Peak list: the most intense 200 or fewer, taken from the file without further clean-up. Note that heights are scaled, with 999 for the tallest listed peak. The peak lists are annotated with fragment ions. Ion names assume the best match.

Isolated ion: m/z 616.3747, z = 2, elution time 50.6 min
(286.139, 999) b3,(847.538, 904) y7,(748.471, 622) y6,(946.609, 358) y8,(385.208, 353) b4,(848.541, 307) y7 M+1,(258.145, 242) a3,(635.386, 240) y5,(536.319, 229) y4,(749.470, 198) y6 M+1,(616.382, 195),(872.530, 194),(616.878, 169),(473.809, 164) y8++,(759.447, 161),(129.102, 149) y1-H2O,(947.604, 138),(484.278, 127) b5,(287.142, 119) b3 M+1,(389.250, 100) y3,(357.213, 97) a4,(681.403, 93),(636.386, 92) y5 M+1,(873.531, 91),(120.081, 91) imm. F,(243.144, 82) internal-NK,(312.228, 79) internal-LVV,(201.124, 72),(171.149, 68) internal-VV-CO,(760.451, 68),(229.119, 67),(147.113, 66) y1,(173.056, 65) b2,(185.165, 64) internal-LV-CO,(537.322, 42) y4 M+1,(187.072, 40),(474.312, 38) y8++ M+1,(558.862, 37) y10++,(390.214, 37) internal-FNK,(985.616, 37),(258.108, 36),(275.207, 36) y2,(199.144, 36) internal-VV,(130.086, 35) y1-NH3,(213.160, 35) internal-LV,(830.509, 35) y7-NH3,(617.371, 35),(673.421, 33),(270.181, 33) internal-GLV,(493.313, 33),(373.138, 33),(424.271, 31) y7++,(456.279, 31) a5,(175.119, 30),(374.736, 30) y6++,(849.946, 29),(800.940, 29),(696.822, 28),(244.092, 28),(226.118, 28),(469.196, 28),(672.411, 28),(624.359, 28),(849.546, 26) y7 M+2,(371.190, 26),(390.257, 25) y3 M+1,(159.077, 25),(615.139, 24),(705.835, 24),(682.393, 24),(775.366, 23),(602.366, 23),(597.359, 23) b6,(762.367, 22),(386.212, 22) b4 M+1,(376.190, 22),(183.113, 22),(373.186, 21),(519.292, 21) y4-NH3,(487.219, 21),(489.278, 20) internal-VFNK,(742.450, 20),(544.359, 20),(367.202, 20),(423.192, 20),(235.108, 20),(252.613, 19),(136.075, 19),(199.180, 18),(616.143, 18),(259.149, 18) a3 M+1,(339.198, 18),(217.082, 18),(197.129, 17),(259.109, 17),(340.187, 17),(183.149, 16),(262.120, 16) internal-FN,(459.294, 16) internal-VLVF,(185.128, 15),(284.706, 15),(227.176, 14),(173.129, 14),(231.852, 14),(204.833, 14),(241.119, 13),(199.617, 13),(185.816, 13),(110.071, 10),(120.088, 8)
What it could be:
1) DGLVVLVFNKK 99%
Mods: none
Calculated mass: 1230.7336 Da
Intensity explained: 73%
Bonds covered: 10 of 10
Protein match: Nucleoporin p54 (NUP54, Q7Z3B4)
Protein positions: 188-198
Order taken from the database: none

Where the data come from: The analysed material came from Homo sapiens. Peptides were fragmented with HCD.